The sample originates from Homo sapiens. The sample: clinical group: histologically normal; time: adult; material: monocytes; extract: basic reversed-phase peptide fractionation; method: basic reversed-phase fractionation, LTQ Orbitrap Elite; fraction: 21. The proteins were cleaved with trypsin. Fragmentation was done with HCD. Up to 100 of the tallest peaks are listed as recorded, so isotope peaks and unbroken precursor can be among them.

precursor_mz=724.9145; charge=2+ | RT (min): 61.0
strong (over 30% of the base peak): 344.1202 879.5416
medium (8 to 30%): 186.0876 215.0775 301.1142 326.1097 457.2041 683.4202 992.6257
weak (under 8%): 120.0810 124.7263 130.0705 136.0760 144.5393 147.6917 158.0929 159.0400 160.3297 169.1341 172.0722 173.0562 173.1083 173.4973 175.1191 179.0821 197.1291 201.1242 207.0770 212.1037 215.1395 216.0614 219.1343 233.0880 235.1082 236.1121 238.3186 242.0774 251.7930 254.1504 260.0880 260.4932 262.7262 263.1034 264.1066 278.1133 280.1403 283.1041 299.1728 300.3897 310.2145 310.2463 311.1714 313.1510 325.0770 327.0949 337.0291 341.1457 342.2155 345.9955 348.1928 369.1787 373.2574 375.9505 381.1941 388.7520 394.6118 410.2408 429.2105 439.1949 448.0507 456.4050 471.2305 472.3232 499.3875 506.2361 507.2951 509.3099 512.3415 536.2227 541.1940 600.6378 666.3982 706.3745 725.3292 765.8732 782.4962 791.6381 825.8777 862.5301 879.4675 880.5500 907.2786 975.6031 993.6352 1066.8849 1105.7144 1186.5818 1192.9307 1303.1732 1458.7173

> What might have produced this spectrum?
(carb)-DGQILPVPNVVVR
Confidence in the match: high, 99%

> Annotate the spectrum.
175.1191 → y1
373.2574 → y3
472.3232 → y4
683.4202 → y6
342.2155 → y6++
782.4962 → y7
879.5416 → y8
992.6257 → y9
1105.7144 → y10
159.0400 → b1
216.0614 → b2
344.1202 → b3
457.2041 → b4
158.0929 → y1-NH3
666.3982 → y6-NH3
975.6031 → y9-NH3
326.1097 → b3-H2O
327.0949 → b3-NH3
439.1949 → b4-H2O
429.2105 → a4
169.1341 → PV-CO internal
186.0876 → GQ internal
197.1291 → PV internal
212.1037 → PN internal
299.1728 → GQI internal
310.2145 → LPV internal
311.1714 → VPN internal
410.2408 → VPNV internal
507.2951 → PVPNV internal
509.3099 → PNVVV internal
880.5500 → y8 M+1
993.6352 → y9 M+1